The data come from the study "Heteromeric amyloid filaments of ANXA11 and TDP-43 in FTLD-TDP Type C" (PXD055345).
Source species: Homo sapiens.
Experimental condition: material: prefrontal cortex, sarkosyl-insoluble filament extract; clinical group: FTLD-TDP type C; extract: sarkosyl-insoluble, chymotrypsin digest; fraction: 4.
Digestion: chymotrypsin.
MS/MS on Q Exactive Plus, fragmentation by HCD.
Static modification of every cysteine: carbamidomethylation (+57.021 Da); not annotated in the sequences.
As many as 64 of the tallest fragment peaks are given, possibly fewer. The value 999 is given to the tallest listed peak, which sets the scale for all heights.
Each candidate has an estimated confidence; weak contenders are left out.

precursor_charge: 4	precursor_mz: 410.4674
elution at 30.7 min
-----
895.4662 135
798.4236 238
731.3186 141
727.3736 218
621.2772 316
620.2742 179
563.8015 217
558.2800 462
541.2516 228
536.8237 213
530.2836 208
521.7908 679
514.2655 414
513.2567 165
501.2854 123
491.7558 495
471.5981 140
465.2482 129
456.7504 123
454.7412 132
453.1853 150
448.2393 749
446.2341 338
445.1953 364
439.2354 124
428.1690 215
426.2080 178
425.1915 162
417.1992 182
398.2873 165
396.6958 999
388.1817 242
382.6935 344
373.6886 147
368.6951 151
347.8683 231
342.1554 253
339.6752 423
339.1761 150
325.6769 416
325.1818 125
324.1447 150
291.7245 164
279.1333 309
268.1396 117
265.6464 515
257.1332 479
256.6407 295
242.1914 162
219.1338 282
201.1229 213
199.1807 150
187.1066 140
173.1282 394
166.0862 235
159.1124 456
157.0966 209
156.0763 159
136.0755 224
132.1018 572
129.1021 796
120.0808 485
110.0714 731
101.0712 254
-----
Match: QRCIVSPAGRHSASL, probability 0.99
PTMs: only the fixed ones
Mass error: -0.9 ppm
Bond coverage: 9 of 14
Source protein: Lysophospholipase-like protein 1 (LYPLAL1, Q5VWZ2)
Protein positions: 10-24
Species: Homo sapiens
Neutral mass: 1637.840 Da
Peak annotations:
| m/z | ion |
|---|---|
| 132.1018 | y1 |
| 219.1338 | y2 |
| 514.2655 | y5 |
| 727.3736 | y7 |
| 798.4236 | y8 |
| 895.4662 | y9 |
| 448.2393 | y9++ |
| 491.7558 | y10++ |
| 445.1953 | b3 |
| 558.2800 | b4 |
| 201.1229 | y2-H2O |
| 439.2354 | y9-H2O++ |
| 268.1396 | b2-NH3 |
| 428.1690 | b3-NH3 |
| 541.2516 | b4-NH3 |
| 101.0712 | a1 |
| 417.1992 | a3 |
| 530.2836 | a4 |
| 110.0714 | H immonium |